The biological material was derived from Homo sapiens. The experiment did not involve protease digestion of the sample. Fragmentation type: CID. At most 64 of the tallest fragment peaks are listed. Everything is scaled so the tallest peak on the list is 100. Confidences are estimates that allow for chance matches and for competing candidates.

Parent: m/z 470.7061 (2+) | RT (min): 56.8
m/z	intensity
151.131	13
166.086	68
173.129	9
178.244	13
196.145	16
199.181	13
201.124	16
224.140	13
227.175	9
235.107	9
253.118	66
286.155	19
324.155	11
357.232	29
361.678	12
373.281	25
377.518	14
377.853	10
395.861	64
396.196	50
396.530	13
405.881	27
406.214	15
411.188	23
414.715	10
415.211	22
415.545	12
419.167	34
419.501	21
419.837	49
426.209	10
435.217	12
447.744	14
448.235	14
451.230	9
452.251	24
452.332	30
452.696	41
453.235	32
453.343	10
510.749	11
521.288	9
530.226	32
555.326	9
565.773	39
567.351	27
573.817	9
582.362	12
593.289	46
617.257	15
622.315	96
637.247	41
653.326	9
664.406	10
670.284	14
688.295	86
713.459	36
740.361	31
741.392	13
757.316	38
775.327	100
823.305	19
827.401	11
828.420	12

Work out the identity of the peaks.
166.086 → y1+ +F
253.118 → y2+ +S
324.155 → y3+ +A
411.188 → y4+ +S
286.155 → b2+ +VW
530.226 → b4+ +DE
617.257 → b5+ +S
688.295 → b6+ +A
775.327 → b7+ +S
235.107 → y2-H2O+
637.247 → y6-H2O+
670.284 → b6-H2O+
757.316 → b7-H2O+

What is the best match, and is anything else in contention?
VWDESASF, probability 0.99

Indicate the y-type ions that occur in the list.
y1, y2, y3 and y4.

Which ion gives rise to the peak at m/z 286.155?
That peak, m/z 286.155, is b2+: the first 2 residues (VW), charge 1+.